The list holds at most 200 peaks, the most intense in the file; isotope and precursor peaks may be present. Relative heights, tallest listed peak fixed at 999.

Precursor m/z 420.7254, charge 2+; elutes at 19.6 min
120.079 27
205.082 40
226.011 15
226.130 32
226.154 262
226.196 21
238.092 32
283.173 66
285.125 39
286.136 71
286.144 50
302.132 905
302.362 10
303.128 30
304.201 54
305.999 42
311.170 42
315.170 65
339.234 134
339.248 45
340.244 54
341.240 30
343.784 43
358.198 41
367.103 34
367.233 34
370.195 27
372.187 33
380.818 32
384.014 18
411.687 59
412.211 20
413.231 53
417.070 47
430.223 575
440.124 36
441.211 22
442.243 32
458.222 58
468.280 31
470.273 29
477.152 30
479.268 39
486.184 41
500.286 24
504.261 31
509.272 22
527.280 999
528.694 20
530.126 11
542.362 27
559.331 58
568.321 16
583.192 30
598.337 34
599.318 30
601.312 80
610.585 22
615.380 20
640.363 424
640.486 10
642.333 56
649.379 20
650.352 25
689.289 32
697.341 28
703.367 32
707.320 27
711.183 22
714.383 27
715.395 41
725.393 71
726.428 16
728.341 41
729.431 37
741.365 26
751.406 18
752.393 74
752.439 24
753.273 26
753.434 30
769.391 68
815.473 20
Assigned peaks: y2 205.082, y3 302.132, y4 430.223, y5 527.280, y6 640.363, y7 769.391, y5-H2O 509.272, y7-H2O 751.406, y7-NH3 752.393, precursor-NH3²⁺ 412.211, int(PK) 226.154, int(KPG) 283.173, int(ELPK) 468.280
What it could be:
#1 AELPKPGE (near certain)
Formula: C37H61N9O13
Calculated mass: 839.4389 Da
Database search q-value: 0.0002
Protein's organism: Caulobacter vibrioides
Measured neutral mass: 839.436 Da
Specificity: one end was not made by the enzyme
Order not shown by the fragments: G7-E8

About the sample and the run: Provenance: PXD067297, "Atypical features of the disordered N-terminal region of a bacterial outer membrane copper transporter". Sample: Caulobacter vibrioides NA1000. Sample conditions: strain: NA1000; medium: PYE. The digest was prepared with trypsin. Analysis was carried out on timsTOF Pro.